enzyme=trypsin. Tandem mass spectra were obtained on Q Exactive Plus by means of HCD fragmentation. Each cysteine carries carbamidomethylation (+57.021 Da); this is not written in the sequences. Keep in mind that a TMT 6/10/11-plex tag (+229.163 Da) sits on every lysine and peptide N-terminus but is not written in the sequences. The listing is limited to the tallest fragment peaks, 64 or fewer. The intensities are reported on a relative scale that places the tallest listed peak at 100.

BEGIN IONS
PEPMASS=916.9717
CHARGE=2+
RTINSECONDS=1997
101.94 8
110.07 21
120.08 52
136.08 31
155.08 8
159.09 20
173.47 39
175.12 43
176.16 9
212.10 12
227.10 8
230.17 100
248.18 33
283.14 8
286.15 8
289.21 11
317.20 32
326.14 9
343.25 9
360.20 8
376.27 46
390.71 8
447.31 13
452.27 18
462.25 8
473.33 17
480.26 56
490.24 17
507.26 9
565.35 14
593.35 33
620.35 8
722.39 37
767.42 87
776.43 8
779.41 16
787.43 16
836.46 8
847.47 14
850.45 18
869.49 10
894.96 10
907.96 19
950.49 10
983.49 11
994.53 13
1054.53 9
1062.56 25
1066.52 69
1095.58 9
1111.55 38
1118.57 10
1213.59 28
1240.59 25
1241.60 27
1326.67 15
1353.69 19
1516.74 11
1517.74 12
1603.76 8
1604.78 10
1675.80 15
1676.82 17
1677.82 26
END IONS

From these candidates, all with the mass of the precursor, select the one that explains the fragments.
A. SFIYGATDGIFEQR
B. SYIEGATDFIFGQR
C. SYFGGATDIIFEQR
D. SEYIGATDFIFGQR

B - SYIEGATDFIFGQR. Per candidate, the matched b and y ions number 3 for A, 20 for B, 5 for C and 16 for D.

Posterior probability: 99%
Ions assigned: 175.12 (y1), 360.20 (y3), 507.26 (y4), 620.35 (y5), 767.42 (y6), 983.49 (y8), 1054.53 (y9), 1111.55 (y10), 1240.59 (y11), 1353.69 (y12), 1516.74 (y13), 317.20 (b1), 480.26 (b2), 593.35 (b3), 722.39 (b4), 779.41 (b5), 850.45 (b6), 1066.52 (b8), 1213.59 (b9), 1326.67 (b10), 286.15 (y2-NH3), 490.24 (y4-NH3), 462.25 (b2-H2O), 289.21 (a1), 452.27 (a2), 565.35 (a3), 907.96 (precursor-H2O^2), 120.08 (imm. F), 136.08 (imm. Y), 230.17 (tag ion), 1241.60 (y11 M+1), 1517.74 (y13 M+1)